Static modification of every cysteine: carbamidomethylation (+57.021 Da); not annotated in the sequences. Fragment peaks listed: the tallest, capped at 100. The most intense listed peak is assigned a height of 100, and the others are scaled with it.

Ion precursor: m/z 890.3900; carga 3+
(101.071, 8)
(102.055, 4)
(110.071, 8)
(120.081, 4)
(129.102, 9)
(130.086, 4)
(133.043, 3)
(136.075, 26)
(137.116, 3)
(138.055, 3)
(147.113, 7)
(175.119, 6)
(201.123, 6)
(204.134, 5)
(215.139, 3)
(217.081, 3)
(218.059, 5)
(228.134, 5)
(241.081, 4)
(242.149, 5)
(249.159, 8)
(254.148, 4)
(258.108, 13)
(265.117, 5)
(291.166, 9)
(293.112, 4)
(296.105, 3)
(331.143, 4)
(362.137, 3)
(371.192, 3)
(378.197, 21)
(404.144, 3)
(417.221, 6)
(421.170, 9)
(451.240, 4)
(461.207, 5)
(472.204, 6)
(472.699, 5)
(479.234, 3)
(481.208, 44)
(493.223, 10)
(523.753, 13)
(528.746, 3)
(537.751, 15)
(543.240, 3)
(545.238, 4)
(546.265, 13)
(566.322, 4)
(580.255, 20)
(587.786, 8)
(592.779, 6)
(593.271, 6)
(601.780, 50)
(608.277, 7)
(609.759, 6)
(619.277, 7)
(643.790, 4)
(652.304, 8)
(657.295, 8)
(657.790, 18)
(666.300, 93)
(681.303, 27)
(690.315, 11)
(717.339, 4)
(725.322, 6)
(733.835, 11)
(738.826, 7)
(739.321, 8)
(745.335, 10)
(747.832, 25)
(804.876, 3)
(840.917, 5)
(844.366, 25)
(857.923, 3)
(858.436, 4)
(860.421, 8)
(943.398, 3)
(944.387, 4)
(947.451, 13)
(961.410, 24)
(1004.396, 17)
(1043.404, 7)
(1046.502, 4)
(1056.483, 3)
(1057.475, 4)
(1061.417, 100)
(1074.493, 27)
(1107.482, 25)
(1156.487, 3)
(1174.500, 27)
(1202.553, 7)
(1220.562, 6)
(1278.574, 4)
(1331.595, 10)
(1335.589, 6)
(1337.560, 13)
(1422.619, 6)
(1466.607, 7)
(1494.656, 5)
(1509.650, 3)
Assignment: INNHEHTDIQEYIGCYTSDSSGK picked at isotope +1 (prob. 0.90)
Elemental formula: C111H166N32O43S; Monoisotopic mass: 2667.1507 Da; Intensity explained: 77%; Protein match: Midasin (MDN1, Q9NU22); Protein positions: 1108-1130; Order not fixed by the main ion series: I1-N2, N3-H4, T7-D8
Identified fragments: 101.071 (imm. Q) | 102.055 (imm. E) | 110.071 (imm. H) | 129.102 (y1-H2O) | 130.086 (y1-NH3) | 133.043 (imm. C(cam)) | 136.075 (imm. Y) | 147.113 (y1) | 204.134 (y2) | 217.081 (int(TD)) | 218.059 (int(GC)) | 228.134 (b2) | 242.149 (int(IQ)) | 258.108 (int(QE)) | 265.117 (int(YT)) | 291.166 (y3) | 293.112 (int(EY)) | 331.143 (int(IGC)) | 371.192 (int(IQE)) | 378.197 (y4) | 421.170 (int(QEY)) | 451.240 (a4) | 472.204 (b8-H2O^2) | 472.699 (b8-NH3^2) | 479.234 (b4) | 481.208 (b8^2) | 493.223 (y5) | 528.746 (b9-H2O^2) | 537.751 (b9^2) | 580.255 (y6) | 592.779 (b10-H2O^2) | 593.271 (b10-NH3^2) | 601.780 (b10^2) | 608.277 (b5) | 657.295 (b11-H2O^2) | 657.790 (b11-NH3^2) | 666.300 (b11^2) | 681.303 (y7) | 717.339 (a6) | 738.826 (b12-H2O^2) | 739.321 (b12-NH3^2) | 745.335 (b6) | 747.832 (b12^2) | 844.366 (y8) | 943.398 (b8-H2O) | 944.387 (b8-NH3) | 961.410 (b8) | 1004.396 (y9) | 1043.404 (y10-H2O) | 1046.502 (a9) | 1056.483 (b9-H2O) | 1057.475 (b9-NH3) | 1061.417 (y10) | 1074.493 (b9) | 1156.487 (y11-H2O) | 1174.500 (y11) | 1202.553 (b10) | 1331.595 (b11) | 1337.560 (y12) | 1466.607 (y13) | 1494.656 (b12)

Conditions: The analysed material came from Homo sapiens. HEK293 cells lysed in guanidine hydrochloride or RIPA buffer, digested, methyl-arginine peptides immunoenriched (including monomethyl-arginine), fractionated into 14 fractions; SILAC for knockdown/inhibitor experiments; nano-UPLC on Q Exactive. Sample conditions: strain: HEK293; material: cells; extract: total proteome; method: SILAC labelling; fraction: 05. Cleavage enzyme: trypsin. Peptide fragmentation: HCD.